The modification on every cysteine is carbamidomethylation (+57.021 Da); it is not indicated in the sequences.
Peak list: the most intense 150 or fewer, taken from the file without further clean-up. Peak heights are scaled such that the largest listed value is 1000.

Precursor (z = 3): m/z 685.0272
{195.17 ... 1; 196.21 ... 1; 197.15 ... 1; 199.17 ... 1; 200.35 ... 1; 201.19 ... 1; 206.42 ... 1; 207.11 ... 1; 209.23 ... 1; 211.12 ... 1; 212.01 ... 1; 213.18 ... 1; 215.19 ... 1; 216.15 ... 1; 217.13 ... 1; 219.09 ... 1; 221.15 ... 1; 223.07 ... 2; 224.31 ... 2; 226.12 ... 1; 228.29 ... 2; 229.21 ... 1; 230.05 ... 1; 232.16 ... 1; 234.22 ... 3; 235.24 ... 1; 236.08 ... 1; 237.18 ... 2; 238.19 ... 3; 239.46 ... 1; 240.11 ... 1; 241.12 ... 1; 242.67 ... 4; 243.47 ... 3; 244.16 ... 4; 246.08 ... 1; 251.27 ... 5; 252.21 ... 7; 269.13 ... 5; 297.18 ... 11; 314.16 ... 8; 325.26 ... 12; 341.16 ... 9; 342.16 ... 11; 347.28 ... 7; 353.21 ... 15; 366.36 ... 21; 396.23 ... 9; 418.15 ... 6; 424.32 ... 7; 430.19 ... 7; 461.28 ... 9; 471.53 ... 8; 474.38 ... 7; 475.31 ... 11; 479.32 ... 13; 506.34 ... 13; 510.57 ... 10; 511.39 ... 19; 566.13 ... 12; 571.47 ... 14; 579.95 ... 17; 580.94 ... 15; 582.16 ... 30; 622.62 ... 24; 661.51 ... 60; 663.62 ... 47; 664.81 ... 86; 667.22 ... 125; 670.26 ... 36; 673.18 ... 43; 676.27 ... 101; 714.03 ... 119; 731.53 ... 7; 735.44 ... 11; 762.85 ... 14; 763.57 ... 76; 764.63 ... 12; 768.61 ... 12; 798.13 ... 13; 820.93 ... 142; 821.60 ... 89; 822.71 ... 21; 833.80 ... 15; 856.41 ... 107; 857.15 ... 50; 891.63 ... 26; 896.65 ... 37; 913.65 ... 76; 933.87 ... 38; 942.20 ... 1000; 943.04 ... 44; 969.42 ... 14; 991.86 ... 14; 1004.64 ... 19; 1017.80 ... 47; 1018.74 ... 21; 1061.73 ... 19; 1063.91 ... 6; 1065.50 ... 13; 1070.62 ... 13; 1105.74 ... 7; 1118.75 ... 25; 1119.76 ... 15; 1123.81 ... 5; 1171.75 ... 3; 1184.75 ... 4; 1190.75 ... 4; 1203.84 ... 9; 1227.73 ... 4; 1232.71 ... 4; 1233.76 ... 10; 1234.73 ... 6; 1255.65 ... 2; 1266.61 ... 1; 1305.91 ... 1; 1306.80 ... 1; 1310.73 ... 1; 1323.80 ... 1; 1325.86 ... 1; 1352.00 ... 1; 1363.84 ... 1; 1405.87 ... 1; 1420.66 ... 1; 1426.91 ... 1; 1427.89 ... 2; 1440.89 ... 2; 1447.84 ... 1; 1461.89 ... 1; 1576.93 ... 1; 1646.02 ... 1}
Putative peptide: AVGNADVTYGLAIDGDK[Label:13C(6)15N(2)]VTR[Label:13C(6)15N(4)]
Conf.: 0.99
Mods: a heavy SILAC label on K17 and a heavy SILAC label on R20
Elemental formula: C75[13C]12H143N19[15N]6O31
Calculated mass: 2052.0607 Da
Precursor error: -0.4 ppm
Intensity explained: 58%
Bonds covered: 9 of 19
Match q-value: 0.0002
Protein: GTP cyclohydrolase FolE2 (folE2, A6QEL9)
Location: 144-163
Species: Staphylococcus aureus
Observed mass: 2052.060 Da
Order taken from the database: G10-R20
What each peak is: 942.20 y18^2, 820.93 y15^2, 714.03 y13^2, 856.41 y16^2, 676.27 y6-NH3, 763.57 y14^2, 913.65 y17^2, 661.51 y19^3, 663.62 y12^2, 582.16 y11^2, 891.63 b9

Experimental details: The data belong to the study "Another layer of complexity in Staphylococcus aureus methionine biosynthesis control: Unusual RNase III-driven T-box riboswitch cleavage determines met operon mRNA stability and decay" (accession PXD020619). Species sampled: Staphylococcus aureus subsp. aureus str. Newman. Sample conditions: strain: Newman; material: cells; medium: chemically defined medium without methionine; treatment: methionine addition after methionine deprivation; dose: 10 mM methionine. Proteolytic enzyme: trypsin. The fragment scans are low resolution (about ±0.5 m/z).